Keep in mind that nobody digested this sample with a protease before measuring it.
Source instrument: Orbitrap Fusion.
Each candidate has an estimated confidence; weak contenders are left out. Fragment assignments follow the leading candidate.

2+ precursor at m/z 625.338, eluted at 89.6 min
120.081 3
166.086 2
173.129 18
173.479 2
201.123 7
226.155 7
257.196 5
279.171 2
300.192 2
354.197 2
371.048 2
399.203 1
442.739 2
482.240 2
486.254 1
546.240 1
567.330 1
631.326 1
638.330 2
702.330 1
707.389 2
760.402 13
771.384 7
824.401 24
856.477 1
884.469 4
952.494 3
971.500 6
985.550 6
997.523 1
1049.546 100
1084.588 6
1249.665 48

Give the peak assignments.
m/z 120.081: immonium F
m/z 166.086: y1
m/z 173.129: a2
m/z 201.123: b2
m/z 226.155: internal PK
m/z 279.171: y2
m/z 399.203: internal PPFG
m/z 486.254: b9++
m/z 546.240: internal PPFGM(+15.99)
m/z 567.330: internal PKPPF
m/z 760.402: y7-CH4SO
m/z 824.401: y7
m/z 952.494: y8
m/z 971.500: b9
m/z 985.550: y9-CH4SO
m/z 1049.546: y9
m/z 1084.588: b10
m/z 1249.665: prec

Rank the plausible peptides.
SLPKPPFGM(+15.99)LF 0.99